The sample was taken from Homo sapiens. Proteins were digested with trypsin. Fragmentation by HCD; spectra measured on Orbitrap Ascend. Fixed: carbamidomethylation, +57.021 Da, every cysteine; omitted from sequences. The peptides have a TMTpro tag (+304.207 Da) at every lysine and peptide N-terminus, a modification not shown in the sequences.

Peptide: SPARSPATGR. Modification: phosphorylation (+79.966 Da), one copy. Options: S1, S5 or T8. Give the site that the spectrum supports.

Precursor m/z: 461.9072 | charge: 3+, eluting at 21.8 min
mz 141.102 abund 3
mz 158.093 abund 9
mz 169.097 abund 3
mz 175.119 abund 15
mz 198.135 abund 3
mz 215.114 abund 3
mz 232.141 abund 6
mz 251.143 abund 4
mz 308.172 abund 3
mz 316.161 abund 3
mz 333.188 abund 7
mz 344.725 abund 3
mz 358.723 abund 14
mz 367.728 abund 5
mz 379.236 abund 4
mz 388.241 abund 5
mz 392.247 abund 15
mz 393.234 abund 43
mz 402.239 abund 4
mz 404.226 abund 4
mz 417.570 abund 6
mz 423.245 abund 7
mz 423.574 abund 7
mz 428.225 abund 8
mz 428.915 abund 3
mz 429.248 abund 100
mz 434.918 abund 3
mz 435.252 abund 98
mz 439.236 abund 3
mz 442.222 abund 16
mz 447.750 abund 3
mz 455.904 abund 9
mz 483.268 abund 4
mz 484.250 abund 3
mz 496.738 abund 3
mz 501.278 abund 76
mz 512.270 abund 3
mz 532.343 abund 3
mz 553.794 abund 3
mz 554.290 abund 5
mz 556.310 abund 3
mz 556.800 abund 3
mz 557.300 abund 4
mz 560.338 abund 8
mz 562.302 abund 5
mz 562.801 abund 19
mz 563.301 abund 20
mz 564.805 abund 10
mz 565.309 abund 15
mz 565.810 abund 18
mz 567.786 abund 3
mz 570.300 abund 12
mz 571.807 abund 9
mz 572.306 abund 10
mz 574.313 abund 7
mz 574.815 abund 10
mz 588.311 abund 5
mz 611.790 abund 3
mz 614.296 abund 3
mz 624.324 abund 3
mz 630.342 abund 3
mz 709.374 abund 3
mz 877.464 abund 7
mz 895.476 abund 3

S5 carries the modification: SPARS(+79.97)PATGR. Putting the modification on S5 matches y_3 at 333.188, b_5^2 at 442.222 and y_5 at 501.278; putting it on T8 does not. S5 accounts for b_4^2 at 358.723, b_1 at 392.247 and b_3 at 560.338, which S1 cannot do.

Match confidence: 0.99
Annotation: 141.102: PA-CO internal | 158.093: y_1-NH3 | 169.097: PA internal | 175.119: y_1 | 215.114: y_2-NH3 | 232.141: y_2 | 251.143: y_5^2 | 316.161: y_3-NH3 | 333.188: y_3 | 358.723: b_4^2 | 392.247: b_1 | 393.234: b_5-H3PO4^2 | 404.226: y_4 | 429.248: p-H3PO4^3 | 442.222: b_5^2 | 447.750: y_9-H3PO4^2 | 455.904: p-H2O^3 | 483.268: y_5-H2O | 484.250: y_5-NH3 | 496.738: y_9^2 | 501.278: y_5 | 532.343: a_3 | 556.310: b_9-H3PO4^2 | 560.338: b_3 | 567.786: b_8-H2O^2 | 570.300: y_6-H3PO4